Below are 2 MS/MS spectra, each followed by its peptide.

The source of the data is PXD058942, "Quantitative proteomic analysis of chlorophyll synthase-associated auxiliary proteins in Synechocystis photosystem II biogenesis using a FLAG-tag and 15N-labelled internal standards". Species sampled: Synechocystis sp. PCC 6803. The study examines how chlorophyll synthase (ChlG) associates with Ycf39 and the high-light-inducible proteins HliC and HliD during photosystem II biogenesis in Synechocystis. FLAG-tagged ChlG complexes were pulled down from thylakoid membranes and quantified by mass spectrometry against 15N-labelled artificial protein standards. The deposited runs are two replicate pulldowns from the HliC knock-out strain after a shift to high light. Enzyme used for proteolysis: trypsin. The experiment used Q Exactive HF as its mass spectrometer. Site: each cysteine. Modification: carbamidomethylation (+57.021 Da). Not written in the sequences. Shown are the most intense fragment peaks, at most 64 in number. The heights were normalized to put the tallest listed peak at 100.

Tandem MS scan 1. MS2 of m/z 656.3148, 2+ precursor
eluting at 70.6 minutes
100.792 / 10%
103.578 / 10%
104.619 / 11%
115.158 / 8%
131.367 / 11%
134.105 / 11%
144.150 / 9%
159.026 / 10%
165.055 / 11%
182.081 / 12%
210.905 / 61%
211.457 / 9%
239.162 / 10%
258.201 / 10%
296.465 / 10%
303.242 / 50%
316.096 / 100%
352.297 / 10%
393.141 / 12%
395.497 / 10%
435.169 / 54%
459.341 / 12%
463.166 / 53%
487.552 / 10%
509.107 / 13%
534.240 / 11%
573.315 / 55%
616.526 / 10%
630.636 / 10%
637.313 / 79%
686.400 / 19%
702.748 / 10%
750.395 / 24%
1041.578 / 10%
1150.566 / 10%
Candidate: [Gln->pyro-Glu]-QGM[Oxidation]FVLPFM[Oxidation]AR, probable, 90%
Elemental formula: C60H90N14O15S2
Mass error: -0.1 ppm
Bonds covered: 4 of 10
Protein match: Photosystem II CP47 reaction center protein (psbB, P05429)
Protein's organism: Synechocystis sp.
Stretches of unproven order: Q1-M3, P7-R11
Interpreted peaks:
100.792 / 10% ?
103.578 / 10% ?
104.619 / 11% ?
115.158 / 8% ?
131.367 / 11% ?
134.105 / 11% ?
144.150 / 9% ?
159.026 / 10% ?
165.055 / 11% ?
182.081 / 12% ?
210.905 / 61% ?
211.457 / 9% ?
239.162 / 10% ?
258.201 / 10% ?
296.465 / 10% ?
303.242 / 50% ?
316.096 / 100% b3
352.297 / 10% ?
393.141 / 12% ?
395.497 / 10% ?
435.169 / 54% a4
459.341 / 12% ?
463.166 / 53% b4
487.552 / 10% ?
509.107 / 13% ?
534.240 / 11% ?
573.315 / 55% y5-CH4SO
616.526 / 10% ?
630.636 / 10% ?
637.313 / 79% y5
686.400 / 19% y6-CH4SO
702.748 / 10% ?
750.395 / 24% y6
1041.578 / 10% ?
1150.566 / 10% ?

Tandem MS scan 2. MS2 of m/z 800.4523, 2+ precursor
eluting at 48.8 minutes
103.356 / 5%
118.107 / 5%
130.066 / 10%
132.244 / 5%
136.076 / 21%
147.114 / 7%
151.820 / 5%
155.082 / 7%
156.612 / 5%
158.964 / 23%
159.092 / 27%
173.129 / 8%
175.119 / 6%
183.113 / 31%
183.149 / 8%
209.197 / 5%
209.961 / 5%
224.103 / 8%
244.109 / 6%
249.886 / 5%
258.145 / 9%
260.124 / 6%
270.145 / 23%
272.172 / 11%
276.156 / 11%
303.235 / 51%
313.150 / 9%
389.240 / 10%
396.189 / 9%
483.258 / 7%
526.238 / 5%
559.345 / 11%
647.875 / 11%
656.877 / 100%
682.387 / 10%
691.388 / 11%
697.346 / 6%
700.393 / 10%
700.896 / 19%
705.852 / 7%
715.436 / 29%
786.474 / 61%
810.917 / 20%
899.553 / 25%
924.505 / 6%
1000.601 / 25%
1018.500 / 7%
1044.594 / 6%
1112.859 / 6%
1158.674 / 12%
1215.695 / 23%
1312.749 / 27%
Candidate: VTSPGGTTIAGVAVLEK, confident, 99%
Elemental formula: C70H122N18O24
Mass error: +1.3 ppm
Bonds covered: 12 of 16
Protein match: Pyrroline-5-carboxylate reductase (proC, P74572)
Protein's organism: Synechocystis sp.
Stretches of unproven order: V1-T2, G6-T7, G11-V12, A13-V14
Interpreted peaks:
103.356 / 5% ?
118.107 / 5% ?
130.066 / 10% ?
132.244 / 5% ?
136.076 / 21% ?
147.114 / 7% y1
151.820 / 5% ?
155.082 / 7% internal PG
156.612 / 5% ?
158.964 / 23% ?
159.092 / 27% ?
173.129 / 8% a2
175.119 / 6% ?
183.113 / 31% b2-H2O
183.149 / 8% ?
209.197 / 5% ?
209.961 / 5% ?
224.103 / 8% ?
244.109 / 6% ?
249.886 / 5% ?
258.145 / 9% y2-H2O
260.124 / 6% internal GTT
270.145 / 23% b3-H2O
272.172 / 11% ?
276.156 / 11% y2
303.235 / 51% ?
313.150 / 9% internal PGGT
389.240 / 10% y3
396.189 / 9% ?
483.258 / 7% ?
526.238 / 5% ?
559.345 / 11% y5
647.875 / 11% y14-H2O^2+
656.877 / 100% y14^2+
682.387 / 10% ?
691.388 / 11% y15-H2O^2+
697.346 / 6% ?
700.393 / 10% y15^2+
700.896 / 19% ?
705.852 / 7% ?
715.436 / 29% y7
786.474 / 61% y8
810.917 / 20% ?
899.553 / 25% y9
924.505 / 6% ?
1000.601 / 25% y10
1018.500 / 7% ?
1044.594 / 6% ?
1112.859 / 6% ?
1158.674 / 12% y12
1215.695 / 23% y13
1312.749 / 27% y14